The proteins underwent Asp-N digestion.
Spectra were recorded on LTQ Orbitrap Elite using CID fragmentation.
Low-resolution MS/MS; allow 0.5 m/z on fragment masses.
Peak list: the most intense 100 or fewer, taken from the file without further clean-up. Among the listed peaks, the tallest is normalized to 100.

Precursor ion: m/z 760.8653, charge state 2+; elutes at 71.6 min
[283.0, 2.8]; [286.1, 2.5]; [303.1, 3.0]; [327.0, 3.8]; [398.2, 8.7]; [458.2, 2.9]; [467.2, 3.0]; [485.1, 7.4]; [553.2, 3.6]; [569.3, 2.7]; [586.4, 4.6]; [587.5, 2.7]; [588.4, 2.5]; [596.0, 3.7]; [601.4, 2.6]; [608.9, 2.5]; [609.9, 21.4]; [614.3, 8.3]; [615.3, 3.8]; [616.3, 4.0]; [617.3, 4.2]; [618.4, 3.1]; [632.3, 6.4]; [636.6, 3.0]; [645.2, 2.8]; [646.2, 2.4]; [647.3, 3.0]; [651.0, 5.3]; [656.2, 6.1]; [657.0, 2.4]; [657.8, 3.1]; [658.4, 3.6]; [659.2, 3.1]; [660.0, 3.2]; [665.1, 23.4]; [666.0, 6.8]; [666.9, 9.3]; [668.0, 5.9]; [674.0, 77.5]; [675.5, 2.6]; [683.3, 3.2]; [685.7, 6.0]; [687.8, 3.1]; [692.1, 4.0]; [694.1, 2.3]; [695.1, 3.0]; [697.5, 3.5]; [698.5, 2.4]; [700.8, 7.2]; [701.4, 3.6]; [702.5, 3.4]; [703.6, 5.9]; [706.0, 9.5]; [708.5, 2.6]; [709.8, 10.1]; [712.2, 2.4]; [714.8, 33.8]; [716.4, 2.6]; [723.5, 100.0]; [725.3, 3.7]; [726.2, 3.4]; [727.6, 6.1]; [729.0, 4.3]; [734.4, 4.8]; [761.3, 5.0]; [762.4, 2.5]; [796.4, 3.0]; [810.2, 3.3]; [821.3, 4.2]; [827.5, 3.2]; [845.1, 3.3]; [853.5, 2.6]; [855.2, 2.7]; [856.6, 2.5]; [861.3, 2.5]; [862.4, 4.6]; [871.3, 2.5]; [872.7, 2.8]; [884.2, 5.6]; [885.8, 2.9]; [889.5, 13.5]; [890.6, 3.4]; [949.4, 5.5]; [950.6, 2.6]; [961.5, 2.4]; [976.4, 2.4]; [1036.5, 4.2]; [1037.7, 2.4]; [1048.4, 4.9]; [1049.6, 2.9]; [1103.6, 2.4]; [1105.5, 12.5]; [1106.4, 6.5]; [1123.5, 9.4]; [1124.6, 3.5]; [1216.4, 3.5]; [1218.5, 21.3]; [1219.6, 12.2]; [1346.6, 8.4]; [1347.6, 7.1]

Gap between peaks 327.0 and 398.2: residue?
For a gap of 71.2, the match is alanine (A), with residue mass 71.0.

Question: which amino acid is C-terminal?
G, that is, glycine.

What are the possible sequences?
DPNASFEKSEIQVG
P(correct): 99%

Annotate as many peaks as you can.
  723.5 b13^2+
  674.0 b12^2+
  714.8 b13-H2O^2+ or b13-NH3^2+
  609.9 b11^2+
  1218.5 b11
  889.5 y8
  1105.5 b10
  1219.6 b11 isotope
  1123.5 y10
  398.2 b4
  1346.6 b12
  614.3 b6-H2O or y6-H2O
  485.1 b5
  1347.6 b12 isotope
  1036.5 y9
  327.0 b3
  1124.6 y10 isotope
  890.6 y8 isotope
  303.1 y3
  467.2 b5-H2O
  286.1 y3-NH3
  976.4 b9
  1037.7 y9 isotope

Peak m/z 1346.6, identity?
The identity of the m/z 1346.6 peak is b12: the first 12 residues (DPNASFEKSEIQ), charge 1+.

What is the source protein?
Ubiquitin carboxyl-terminal hydrolase 15 (ubp15, Q9UTT1), residues 777 to 790.